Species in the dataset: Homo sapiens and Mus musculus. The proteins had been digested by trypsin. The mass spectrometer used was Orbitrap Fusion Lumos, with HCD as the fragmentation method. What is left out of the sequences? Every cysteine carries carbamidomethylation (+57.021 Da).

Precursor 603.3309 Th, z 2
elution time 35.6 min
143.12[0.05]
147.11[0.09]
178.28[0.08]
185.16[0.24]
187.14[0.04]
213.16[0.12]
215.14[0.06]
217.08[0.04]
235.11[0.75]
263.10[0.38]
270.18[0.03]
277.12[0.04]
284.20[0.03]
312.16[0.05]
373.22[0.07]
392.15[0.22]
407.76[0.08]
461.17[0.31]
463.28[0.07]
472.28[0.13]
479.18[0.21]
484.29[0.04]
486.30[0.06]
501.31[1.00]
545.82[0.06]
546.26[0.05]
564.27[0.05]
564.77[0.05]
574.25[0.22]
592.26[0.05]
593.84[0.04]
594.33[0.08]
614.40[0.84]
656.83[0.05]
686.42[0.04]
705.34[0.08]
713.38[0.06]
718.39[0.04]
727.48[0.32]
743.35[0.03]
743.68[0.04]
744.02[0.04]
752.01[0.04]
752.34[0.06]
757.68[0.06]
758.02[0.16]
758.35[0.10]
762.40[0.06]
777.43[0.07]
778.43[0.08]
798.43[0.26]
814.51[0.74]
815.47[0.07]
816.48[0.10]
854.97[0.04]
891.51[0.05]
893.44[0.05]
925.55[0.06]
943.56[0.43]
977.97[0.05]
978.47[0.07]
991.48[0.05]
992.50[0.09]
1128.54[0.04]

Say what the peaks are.
* 147.11 = y_1
* 217.08 = ES internal
* 235.11 = a_2
* 263.10 = b_2
* 277.12 = FE internal
* 392.15 = b_3
* 407.76 = y_7 2+
* 461.17 = b_4-H2O
* 463.28 = y_8-H2O 2+
* 472.28 = y_8 2+
* 479.18 = b_4
* 484.29 = y_4-NH3
* 501.31 = y_4
* 545.82 = y_9 2+
* 564.27 = a_5
* 574.25 = b_5-H2O
* 592.26 = b_5
* 594.33 = parent-H2O 2+
* 614.40 = y_5
* 705.34 = b_6
* 727.48 = y_6
* 814.51 = y_7
* 925.55 = y_8-H2O
* 943.56 = y_8

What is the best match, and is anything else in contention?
{"DFESILPTRK": "99%"}